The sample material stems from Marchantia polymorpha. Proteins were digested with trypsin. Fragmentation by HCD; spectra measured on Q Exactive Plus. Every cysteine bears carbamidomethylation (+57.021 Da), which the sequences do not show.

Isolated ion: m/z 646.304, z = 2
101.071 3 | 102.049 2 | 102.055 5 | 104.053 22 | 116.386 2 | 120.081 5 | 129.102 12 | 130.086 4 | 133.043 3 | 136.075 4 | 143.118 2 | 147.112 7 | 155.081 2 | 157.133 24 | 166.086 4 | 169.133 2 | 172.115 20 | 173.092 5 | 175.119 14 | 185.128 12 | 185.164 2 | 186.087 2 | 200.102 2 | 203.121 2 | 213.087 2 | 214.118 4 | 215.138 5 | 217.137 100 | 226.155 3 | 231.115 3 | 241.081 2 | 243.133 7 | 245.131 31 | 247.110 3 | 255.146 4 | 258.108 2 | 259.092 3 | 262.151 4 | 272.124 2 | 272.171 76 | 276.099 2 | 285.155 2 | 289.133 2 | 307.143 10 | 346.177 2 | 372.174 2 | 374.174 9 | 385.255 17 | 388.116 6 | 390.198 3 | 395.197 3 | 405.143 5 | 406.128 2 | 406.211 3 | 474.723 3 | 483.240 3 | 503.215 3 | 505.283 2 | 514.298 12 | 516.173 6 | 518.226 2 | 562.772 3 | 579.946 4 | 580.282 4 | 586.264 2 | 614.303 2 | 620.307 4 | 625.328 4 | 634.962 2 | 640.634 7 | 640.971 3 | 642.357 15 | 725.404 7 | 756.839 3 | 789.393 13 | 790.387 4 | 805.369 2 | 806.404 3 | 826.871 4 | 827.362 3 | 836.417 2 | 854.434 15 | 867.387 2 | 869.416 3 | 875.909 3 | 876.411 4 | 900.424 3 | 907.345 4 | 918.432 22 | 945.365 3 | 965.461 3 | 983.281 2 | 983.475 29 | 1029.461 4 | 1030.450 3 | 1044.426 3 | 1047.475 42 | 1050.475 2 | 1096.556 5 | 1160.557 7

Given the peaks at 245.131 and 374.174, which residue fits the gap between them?
Spacing 129.043 -> glutamate (E), residue mass 129.043.

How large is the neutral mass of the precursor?
1290.593 Da, calculated as (m/z − 1.00728) × 2.

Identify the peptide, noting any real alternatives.
MLEEM(ox)QEIPR - 0.99

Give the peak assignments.
101.071 immonium Q; 102.055 immonium E; 104.053 immonium M; 175.119 y1; 215.138 internal LE-CO; 217.137 a2; 241.081 internal EE-H2O; 243.133 internal LE; 245.131 b2; 255.146 y2-NH3; 258.108 internal QE; 259.092 internal EE; 272.171 y2; 276.099 internal M(ox)Q; 346.177 a3; 372.174 internal LEE; 374.174 b3; 385.255 y3; 388.116 internal EEM(ox)-H2O; 395.197 y6++; 405.143 internal EM(ox)Q; 406.128 internal EEM(ox); 503.215 b4; 514.298 y4; 518.226 internal M(ox)QEI; 614.303 parent-CH4SO++; 625.328 y5-NH3; 642.357 y5; 789.393 y6; 854.434 y7-CH4SO; 900.424 y7-H2O; 907.345 b7; 918.432 y7; 983.475 y8-CH4SO; 1029.461 y8-H2O; 1030.450 y8-NH3; 1047.475 y8; 1096.556 y9-CH4SO; 1160.557 y9
Looks chimeric with: AIVNAQCKDESVDVVCK [z=3] - 147.112 y1; 185.128 b2; 307.143 y2; 406.211 y3; 620.307 y5; 806.404 y7; 1050.475 y9